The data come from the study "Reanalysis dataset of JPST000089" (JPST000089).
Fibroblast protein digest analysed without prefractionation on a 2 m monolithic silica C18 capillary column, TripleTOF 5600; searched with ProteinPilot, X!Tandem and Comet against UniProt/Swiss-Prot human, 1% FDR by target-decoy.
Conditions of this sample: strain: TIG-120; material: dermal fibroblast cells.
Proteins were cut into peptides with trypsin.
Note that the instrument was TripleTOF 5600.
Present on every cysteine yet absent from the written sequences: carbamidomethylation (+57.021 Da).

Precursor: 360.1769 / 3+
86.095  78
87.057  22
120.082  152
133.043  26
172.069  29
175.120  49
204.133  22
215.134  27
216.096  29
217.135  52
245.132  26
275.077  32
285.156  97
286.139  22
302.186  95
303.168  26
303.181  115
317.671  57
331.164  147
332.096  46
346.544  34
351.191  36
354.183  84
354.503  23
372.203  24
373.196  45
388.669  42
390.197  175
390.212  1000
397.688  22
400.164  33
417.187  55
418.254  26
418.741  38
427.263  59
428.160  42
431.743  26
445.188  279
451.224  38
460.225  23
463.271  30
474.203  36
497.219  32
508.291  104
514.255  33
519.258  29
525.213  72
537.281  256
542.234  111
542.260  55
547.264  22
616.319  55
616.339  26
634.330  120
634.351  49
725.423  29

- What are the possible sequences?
  IGNCPFSQR (0.99)

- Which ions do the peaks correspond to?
  390.212 (y3); 445.188 (b4); 537.281 (y4); 120.082 (imm. F); 634.330 (y5); 303.181 (y2); 285.156 (b3); 86.095 (imm. L/I); 525.213 (b5-NH3); 317.671 (y5++); 616.319 (y5-H2O); 217.135 (internal PF-CO); 175.120 (y1); 428.160 (b4-NH3); 133.043 (imm. C(cam)); 245.132 (internal PF); 372.203 (y3-H2O); 354.503 (parent-NH3+++); 460.225 (internal PFSQ); 87.057 (imm. N); 397.688 (y6++)